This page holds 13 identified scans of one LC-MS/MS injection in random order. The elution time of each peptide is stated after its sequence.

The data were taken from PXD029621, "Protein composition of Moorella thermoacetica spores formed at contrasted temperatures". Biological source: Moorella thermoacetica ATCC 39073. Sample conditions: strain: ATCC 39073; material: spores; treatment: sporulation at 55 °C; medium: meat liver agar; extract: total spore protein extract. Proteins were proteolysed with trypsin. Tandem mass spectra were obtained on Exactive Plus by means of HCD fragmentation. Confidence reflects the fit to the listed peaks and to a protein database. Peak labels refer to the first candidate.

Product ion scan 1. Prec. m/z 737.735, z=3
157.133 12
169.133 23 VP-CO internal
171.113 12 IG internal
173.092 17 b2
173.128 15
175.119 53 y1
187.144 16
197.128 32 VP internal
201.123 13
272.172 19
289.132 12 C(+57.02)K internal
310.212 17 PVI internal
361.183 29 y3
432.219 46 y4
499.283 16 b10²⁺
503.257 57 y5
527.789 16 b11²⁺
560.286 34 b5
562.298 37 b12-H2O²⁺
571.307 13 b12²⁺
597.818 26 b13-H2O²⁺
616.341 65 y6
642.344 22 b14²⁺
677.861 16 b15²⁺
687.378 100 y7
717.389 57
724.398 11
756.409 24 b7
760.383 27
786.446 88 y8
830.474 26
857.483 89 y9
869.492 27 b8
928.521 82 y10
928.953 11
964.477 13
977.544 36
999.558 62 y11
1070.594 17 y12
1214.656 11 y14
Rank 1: ATC(+57.02)KVPVIGAGSAAAAVALAAGER
How sure: 99%
RT: 61.2 min

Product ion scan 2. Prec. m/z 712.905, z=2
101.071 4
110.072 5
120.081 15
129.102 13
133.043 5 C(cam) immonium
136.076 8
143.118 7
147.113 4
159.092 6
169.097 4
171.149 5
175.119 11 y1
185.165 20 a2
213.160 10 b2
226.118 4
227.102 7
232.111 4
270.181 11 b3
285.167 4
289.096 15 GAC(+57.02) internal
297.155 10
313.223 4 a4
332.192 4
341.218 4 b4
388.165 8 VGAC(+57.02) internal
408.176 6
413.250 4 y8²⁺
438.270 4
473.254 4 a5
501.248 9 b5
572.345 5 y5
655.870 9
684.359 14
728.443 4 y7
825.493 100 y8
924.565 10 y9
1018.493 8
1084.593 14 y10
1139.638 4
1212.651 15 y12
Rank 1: LVGAC(+57.02)VPGVIVNAR
How sure: 99%
RT: 51.5 min

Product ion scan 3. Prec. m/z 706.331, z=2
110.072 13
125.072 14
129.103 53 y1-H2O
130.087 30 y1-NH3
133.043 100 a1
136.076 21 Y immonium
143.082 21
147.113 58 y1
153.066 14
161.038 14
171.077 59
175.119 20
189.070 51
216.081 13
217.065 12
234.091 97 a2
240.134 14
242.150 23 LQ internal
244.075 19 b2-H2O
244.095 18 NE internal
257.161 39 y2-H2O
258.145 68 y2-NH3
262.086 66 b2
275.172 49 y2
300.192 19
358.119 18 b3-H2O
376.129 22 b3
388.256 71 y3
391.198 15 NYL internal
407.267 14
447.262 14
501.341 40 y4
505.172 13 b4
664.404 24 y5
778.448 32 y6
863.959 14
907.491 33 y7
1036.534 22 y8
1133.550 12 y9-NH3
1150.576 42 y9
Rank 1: C(+57.02)TNEENYLLQK
How sure: 99%
RT: 37.6 min

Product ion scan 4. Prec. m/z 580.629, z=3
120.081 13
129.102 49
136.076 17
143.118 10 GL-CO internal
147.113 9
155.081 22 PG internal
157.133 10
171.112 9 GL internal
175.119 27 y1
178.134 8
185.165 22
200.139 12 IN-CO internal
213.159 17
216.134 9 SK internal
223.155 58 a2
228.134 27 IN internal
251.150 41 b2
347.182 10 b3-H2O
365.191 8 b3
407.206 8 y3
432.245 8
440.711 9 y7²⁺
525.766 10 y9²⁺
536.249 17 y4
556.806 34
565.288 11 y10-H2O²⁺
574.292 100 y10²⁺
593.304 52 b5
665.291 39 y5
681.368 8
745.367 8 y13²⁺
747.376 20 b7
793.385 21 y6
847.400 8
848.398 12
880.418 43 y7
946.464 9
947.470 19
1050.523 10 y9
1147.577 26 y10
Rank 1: HINLDPGLSKEEMTR
How sure: 99%
RT: 37.1 min

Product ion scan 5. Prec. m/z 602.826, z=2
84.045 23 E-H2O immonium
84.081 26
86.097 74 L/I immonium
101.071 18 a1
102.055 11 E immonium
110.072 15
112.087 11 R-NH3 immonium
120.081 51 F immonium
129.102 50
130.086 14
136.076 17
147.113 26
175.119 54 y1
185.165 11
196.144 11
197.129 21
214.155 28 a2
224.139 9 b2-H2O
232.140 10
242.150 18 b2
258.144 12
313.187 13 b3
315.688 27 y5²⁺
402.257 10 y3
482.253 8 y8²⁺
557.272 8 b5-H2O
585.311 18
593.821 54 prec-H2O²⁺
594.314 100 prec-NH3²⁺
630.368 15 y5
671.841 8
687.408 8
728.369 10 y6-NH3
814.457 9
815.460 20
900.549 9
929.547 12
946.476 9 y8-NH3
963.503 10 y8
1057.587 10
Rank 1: QLAFDVEARR
How sure: 99%
RT: 37.9 min

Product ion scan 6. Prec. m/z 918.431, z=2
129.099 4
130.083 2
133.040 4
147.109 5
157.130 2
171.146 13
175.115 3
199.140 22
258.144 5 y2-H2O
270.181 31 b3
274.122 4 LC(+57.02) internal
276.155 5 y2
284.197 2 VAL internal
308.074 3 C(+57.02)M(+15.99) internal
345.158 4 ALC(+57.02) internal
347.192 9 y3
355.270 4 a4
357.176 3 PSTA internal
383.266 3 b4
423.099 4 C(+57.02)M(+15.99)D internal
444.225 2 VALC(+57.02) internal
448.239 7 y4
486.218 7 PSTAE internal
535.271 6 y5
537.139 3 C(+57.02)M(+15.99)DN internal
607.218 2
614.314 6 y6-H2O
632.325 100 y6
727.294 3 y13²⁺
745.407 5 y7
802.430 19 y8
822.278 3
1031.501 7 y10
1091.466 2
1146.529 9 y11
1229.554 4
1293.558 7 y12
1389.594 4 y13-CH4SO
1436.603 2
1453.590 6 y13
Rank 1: VVALC(+57.02)M(+15.99)DNDGIPSTAEK
How sure: 99%
RT: 39.2 min

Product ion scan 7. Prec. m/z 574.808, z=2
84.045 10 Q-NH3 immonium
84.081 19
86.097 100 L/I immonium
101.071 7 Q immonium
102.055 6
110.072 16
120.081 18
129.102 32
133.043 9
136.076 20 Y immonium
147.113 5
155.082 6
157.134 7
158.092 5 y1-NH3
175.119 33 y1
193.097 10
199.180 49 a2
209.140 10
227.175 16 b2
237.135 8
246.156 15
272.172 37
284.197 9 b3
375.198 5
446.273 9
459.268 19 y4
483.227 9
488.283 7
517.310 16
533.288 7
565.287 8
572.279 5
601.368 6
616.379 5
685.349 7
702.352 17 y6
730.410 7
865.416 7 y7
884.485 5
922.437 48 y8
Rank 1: LLGYQDGQVR
How sure: 99%
RT: 36.5 min

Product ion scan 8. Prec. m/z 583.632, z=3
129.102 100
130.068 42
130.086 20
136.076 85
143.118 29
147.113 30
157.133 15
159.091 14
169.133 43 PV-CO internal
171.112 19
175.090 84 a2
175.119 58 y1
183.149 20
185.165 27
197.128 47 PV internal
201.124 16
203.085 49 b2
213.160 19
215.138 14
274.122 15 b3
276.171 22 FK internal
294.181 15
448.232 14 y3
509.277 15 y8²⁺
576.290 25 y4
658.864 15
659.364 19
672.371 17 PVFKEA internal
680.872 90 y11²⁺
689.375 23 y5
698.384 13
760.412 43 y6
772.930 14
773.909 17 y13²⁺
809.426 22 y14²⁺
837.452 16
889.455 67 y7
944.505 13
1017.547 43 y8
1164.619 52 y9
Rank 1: MAADPVFKEALQC(+57.02)IR
How sure: 99%
RT: 59.3 min

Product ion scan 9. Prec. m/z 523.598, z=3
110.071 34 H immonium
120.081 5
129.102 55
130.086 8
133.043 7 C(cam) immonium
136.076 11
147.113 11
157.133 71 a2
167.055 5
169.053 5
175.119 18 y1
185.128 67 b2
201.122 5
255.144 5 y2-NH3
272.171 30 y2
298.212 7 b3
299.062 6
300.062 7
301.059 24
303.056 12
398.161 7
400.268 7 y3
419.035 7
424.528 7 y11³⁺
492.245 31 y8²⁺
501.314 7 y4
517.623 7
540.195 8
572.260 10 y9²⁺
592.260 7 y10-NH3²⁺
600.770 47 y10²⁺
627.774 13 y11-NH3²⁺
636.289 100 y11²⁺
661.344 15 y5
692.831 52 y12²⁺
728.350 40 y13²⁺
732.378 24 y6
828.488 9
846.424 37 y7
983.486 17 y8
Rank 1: IAIAGC(+57.02)HNAC(+57.02)TKPR
How sure: 99%
RT: 17.9 min

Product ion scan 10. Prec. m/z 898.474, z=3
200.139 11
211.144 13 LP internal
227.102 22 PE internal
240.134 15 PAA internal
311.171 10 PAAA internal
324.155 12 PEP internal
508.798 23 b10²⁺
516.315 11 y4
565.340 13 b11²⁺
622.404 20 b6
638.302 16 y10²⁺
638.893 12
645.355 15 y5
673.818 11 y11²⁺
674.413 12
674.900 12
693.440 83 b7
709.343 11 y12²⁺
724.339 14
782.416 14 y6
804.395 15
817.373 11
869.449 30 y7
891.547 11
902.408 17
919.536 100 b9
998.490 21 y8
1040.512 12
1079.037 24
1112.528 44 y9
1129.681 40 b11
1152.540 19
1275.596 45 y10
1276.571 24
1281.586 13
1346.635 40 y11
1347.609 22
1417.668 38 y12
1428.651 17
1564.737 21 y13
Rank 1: RLLPAAAPEPLFAAYNESHEELVR
How sure: 99%
RT: 62.3 min

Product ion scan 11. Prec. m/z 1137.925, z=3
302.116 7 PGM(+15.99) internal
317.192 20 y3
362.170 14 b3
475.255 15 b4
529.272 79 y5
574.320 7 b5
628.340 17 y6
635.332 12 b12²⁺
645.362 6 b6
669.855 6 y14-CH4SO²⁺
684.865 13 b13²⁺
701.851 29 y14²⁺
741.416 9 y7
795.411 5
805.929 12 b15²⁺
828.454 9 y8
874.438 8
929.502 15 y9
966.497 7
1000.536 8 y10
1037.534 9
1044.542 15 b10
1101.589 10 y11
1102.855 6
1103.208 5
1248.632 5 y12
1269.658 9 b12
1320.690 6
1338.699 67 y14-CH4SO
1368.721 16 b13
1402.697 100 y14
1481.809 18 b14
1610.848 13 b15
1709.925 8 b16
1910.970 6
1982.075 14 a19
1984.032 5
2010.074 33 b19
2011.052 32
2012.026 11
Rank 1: VDFIVAGGREPQVIEVNSVPGM(+15.99)TATSLVPDAAR
How sure: 99%
RT: 65.5 min

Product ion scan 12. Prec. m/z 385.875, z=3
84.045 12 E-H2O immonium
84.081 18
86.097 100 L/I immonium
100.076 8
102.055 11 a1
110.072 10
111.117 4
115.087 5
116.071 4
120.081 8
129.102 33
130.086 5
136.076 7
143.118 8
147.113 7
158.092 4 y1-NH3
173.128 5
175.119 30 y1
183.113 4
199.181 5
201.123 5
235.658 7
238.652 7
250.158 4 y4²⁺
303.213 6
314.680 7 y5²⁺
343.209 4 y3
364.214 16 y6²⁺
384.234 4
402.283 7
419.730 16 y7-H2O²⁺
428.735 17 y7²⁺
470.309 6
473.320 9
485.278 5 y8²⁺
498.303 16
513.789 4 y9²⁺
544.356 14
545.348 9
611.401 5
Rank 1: EGLEVERPAR
How sure: 99%
Another precursor seems to contribute: VREIIAAVKR [z=3] - y2 303.21, y3 402.28, y4 473.32, b4 498.30, y5 544.36
RT: 23.6 min

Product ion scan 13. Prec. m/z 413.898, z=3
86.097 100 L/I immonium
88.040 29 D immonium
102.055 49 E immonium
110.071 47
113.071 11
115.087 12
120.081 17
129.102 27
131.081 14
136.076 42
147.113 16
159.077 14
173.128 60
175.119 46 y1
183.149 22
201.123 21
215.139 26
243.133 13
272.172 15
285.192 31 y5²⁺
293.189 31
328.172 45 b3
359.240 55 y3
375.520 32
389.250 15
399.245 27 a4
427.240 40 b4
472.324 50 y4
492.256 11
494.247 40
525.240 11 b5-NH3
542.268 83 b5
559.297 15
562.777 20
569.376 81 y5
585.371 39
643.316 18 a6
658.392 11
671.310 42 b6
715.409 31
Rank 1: RGNVDEPLAIR
How sure: 99%
RT: 31.7 min